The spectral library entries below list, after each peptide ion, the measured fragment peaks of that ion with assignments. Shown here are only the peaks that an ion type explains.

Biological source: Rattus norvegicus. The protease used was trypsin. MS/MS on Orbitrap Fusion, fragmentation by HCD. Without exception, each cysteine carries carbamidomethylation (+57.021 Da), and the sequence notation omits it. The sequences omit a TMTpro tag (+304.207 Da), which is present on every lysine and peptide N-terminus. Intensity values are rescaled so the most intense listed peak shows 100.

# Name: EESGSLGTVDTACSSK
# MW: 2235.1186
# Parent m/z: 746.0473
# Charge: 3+
#M/Z	relative abundance	Annotation
159.076	13	GT internal
199.071	15	ES-H2O internal
201.123	14	SL internal
217.082	19	ES internal
305.214	30	whole tag
434.257	28	b1
451.320	100	y1
538.352	93	y2
563.299	33	b2
625.384	75	y3
650.330	17	b3
707.352	25	b4
766.392	14	a5
776.374	76	b5-H2O
785.414	63	y4
794.385	96	b5
856.453	19	y5
889.460	22	b6-H2O
907.469	42	b6
964.490	33	b7
1047.527	56	b8-H2O
1065.537	16	b8
//
Estimated probability: 99%

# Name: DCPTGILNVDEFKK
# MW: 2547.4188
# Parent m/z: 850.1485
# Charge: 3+
#M/Z	relative abundance	Annotation
228.135	10	LN internal
238.119	7	PTG-H2O internal
256.130	10	PTG internal
305.215	53	whole tag
341.219	15	ILN internal
369.214	10	PTGI internal
416.161	7	CPTG internal
420.242	100	b1
451.321	61	y1
552.279	34	a2
580.274	76	b2
580.372	14	y4^2
750.379	8	a4
778.375	25	b4
817.385	7	b5-H2O
835.396	86	b5
883.624	16	y2
920.486	27	a6
948.481	50	b6
1030.694	12	y3
1061.565	20	b7
1159.738	10	y4
1175.607	14	b8
1274.764	11	y5
//
Estimated probability: 99%

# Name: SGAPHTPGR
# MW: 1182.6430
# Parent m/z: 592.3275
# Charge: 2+
#M/Z	relative abundance	Annotation
158.092	14	y1-NH3
175.119	42	y1
312.166	38	y3-NH3
329.193	75	y3
336.166	22	PHT internal
377.712	11	b5^2
392.246	19	b1
412.230	9	y4-H2O
430.240	16	y4
449.268	29	b2
492.310	27	a3
520.305	100	b3
617.357	9	b4
664.352	34	y6
726.421	13	a5
754.416	25	b5
792.411	15	y8
//
Estimated probability: 99%

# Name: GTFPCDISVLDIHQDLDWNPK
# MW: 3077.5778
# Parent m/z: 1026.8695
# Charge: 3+
#M/Z	relative abundance	Annotation
120.081	6	imm. F
201.123	4	IS internal
251.150	9	IH internal
266.125	6	HQ internal
305.214	14	whole tag
362.236	9	b1
373.117	26	PCD internal
381.151	6	HQD internal
435.288	6	a2
445.273	4	b2-H2O
451.320	30	y1
463.284	20	b2
486.202	5	PCDI internal
494.237	6	DIHQ internal
548.373	100	y2
582.358	16	a3
592.341	7	b3-H2O
610.352	61	b3
662.416	10	y3
848.495	10	y4
867.436	6	b5
982.463	28	b6
1095.546	9	b7
1164.568	8	b8-H2O
1182.578	6	b8
1509.758	8	b11
//
Estimated probability: 99%